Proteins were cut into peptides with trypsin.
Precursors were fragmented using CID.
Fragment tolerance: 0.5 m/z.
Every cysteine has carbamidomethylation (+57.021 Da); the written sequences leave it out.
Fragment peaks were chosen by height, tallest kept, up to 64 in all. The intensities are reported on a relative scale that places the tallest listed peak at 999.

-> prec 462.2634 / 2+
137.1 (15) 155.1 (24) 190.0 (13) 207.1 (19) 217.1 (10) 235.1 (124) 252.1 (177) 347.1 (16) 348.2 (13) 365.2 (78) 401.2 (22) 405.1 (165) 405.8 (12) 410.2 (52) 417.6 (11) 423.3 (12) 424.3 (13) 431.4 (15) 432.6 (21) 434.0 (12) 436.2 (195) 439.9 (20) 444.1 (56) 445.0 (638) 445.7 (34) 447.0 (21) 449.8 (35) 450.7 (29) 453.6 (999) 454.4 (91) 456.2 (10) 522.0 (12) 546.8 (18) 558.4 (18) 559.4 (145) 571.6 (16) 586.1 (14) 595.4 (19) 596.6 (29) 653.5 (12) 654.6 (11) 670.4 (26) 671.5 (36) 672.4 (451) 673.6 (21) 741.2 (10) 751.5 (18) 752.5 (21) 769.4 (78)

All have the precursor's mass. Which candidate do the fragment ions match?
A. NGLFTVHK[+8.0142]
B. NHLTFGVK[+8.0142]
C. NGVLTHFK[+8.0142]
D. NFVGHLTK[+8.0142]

Answer: B
For the b and y ions, the match counts are 5 for A, 8 for B, 5 for C and 3 for D.

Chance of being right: 99%
What each peak is:
- 155.1: y1
- 235.1: b2-NH3
- 252.1: b2
- 365.2: b3
- 405.1: y7++
- 453.6: p-H2O++
- 559.4: y5
- 670.4: b6
- 672.4: y6
- 673.6: y6 13C
- 752.5: b7-NH3
- 769.4: b7